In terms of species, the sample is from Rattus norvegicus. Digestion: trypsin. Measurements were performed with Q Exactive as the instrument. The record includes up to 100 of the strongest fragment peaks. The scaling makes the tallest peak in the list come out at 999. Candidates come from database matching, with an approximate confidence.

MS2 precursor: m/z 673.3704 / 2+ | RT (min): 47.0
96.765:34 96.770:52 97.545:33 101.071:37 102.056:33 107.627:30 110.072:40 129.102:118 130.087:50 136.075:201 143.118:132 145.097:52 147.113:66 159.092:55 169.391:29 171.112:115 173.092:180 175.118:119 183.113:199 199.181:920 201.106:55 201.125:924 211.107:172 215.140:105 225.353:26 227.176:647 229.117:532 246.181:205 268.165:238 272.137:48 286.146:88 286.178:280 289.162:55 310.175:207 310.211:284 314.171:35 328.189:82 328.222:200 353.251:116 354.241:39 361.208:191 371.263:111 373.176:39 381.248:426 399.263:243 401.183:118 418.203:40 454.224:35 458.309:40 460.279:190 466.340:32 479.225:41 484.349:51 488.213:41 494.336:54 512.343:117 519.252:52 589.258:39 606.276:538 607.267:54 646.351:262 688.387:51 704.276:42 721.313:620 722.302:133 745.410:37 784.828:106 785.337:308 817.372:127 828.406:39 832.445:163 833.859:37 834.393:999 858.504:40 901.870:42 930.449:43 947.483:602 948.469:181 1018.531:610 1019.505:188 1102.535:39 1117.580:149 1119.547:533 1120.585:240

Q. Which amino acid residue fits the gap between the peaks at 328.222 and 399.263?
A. A residue mass of 71.037, that of alanine (A), matches the observed gap of 71.041.

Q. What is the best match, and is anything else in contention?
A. LLTAILDSTERN - firm, 99%

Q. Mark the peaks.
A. imm(E) = 102.056 | internal-TA-CO = 145.097 | internal-TA = 173.092 | a2 = 199.181 | internal-LD-CO = 201.125 | internal-LT = 215.140 | b2 = 227.176 | internal-LD = 229.117 | internal-LTA-H2O = 268.165 | y2-NH3 = 272.137 | internal-LTA = 286.178 | y2 = 289.162 | b3-H2O = 310.211 | b3 = 328.222 | a4 = 371.263 | b4-H2O = 381.248 | b4 = 399.263 | y3-NH3 = 401.183 | y3 = 418.203 | a5 = 484.349 | b5-H2O = 494.336 | b5 = 512.343 | y4 = 519.252 | y5-NH3 = 589.258 | y5 = 606.276 | y6-NH3 = 704.276 | y6 = 721.313 | y7-NH3 = 817.372 | y7 = 834.393 | y8-NH3 = 930.449 | y8 = 947.483 | y9 = 1018.531 | y10-NH3 = 1102.535 | y10 = 1119.547

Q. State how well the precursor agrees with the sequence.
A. The calculated m/z equals 673.3697; accordingly, the error equals +1.0 ppm.

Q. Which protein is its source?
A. Kynureninase (Kynu, P70712), residues 453 to 464.

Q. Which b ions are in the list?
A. b2, b3, b4 and b5.

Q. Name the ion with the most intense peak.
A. The annotation at m/z 834.393 is y7, which stands for the last 7 residues (LDSTERN), charge 1+.